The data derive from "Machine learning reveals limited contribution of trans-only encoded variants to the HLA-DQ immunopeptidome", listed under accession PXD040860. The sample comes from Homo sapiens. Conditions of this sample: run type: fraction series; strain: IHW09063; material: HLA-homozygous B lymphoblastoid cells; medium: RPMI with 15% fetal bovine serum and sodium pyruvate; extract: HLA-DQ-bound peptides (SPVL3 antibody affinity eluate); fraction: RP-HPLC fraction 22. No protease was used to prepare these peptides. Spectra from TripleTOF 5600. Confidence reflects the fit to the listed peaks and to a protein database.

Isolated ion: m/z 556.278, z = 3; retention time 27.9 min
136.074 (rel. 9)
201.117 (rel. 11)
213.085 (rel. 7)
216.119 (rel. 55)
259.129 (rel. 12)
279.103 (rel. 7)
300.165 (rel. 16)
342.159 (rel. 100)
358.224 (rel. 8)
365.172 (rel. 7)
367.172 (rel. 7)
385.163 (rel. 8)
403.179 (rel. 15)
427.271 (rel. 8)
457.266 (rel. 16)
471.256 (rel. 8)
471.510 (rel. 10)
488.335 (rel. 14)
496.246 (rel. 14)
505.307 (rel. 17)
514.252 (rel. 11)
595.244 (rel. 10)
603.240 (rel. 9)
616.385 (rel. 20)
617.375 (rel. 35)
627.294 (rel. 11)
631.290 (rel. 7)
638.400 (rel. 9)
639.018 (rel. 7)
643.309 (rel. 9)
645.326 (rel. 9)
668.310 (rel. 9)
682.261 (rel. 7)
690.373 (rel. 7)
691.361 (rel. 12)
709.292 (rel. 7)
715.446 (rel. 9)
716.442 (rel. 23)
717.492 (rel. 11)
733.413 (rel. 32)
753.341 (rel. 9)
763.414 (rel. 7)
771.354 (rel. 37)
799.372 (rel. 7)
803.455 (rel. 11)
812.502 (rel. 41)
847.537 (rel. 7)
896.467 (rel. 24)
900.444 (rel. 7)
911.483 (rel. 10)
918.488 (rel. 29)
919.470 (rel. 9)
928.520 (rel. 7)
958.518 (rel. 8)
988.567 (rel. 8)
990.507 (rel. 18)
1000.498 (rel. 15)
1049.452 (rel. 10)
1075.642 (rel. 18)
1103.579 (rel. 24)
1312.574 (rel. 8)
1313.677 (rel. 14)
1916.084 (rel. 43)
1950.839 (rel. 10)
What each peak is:
mz,ion
505.307,y5
733.413,y7 +DL
896.467,y8 +Y
213.085,b2 +DP
514.252,b5 +STL
643.309,b6 +E
771.354,b7 +Q
1049.452,b9 +YD
201.117,y2-NH3
496.246,b5-H2O
753.341,b7-H2O
136.074,immonium Y
Best hit: DPSTLEQYDLSSLAK
Estimated confidence: 0.99
Alternatives: none in contention
Formula: C72H115N17O28; Backbone bonds with an ion: 7 of 14; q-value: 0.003; Neutral mass: 1665.812 Da